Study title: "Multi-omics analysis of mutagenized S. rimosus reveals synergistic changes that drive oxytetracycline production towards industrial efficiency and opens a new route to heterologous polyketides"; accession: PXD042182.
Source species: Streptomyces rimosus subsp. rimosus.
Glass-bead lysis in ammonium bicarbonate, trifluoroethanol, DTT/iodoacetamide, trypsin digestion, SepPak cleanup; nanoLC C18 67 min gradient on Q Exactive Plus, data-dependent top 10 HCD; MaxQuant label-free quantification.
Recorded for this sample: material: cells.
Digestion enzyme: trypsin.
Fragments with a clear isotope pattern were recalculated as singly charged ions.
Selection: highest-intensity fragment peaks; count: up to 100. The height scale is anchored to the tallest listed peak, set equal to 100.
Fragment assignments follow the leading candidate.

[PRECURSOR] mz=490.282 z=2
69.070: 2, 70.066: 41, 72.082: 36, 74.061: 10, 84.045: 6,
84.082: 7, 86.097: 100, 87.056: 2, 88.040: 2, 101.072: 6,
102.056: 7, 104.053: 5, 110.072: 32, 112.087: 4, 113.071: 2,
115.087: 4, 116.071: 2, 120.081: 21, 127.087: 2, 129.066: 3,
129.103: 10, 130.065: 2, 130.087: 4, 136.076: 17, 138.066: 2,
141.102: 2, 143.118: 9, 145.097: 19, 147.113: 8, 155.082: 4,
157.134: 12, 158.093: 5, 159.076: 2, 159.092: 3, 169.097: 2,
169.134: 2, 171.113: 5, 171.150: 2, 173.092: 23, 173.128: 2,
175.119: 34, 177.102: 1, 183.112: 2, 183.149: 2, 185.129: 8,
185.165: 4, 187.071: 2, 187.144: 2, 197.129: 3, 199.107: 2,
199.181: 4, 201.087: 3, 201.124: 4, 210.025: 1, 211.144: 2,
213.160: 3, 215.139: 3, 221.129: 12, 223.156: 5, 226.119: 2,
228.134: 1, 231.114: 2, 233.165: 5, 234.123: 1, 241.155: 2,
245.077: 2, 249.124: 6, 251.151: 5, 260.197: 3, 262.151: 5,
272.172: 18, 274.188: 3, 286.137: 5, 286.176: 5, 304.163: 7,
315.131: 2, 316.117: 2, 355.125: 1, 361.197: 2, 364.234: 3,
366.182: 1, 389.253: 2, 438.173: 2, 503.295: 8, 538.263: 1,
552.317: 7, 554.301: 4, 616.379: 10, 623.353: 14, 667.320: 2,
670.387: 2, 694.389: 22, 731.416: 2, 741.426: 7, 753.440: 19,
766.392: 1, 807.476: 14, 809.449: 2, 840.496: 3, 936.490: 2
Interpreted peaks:
| m/z | ion |
|---|---|
| 74.061 | a1 |
| 86.097 | immonium L/I |
| 112.087 | immonium R-NH3 |
| 136.076 | immonium Y |
| 145.097 | a2 |
| 155.082 | b2-H2O |
| 158.093 | y1-NH3 |
| 173.092 | b2 |
| 175.119 | y1 |
| 286.176 | b3 |
| 389.253 | y3 |
| 552.317 | y4 |
| 623.353 | y5 |
| 694.389 | y6 |
| 807.476 | y7 |
Best match: TALAAYLTR - 99%
Modified residues: none
Elemental formula: C44H74N12O13
Calculated mass: 978.5498 Da
Explained intensity: 38%
Organism: Streptomyces rimosus
Measured neutral mass: 978.549 Da
Order not fixed by the main ion series: T1-A2, L7-T8